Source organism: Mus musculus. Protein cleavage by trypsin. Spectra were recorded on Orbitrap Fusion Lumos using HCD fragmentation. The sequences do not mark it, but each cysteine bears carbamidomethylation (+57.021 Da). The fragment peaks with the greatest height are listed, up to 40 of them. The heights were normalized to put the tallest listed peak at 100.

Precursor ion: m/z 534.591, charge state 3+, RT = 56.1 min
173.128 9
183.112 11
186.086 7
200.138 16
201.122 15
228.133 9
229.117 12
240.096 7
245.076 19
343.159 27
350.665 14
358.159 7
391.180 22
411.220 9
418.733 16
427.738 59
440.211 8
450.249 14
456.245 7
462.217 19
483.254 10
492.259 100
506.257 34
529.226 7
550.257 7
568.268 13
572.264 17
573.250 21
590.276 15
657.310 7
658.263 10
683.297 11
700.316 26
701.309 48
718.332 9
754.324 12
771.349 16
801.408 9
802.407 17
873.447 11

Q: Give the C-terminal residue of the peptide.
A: D = aspartate.

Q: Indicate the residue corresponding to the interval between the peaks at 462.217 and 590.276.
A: The peaks are 128.059 apart, matching glutamine (Q) with residue mass 128.059.

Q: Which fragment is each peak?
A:
391.18  y3
462.22  y4
590.28  y5
718.33  y6
228.13  b2
343.16  b3
456.25  b4
700.32  b6
771.35  b7
245.08  y2-H2O
572.26  y5-H2O
573.25  y5-NH3
701.31  y6-NH3
350.67  y6-H2O++
754.32  b7-NH3
200.14  a2
201.12  internal DL-CO
229.12  internal DL
358.16  internal DLE

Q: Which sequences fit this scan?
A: LNDLEDALQQAKED
Est. probability: 99%

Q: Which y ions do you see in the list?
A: y3, y4, y5 and y6.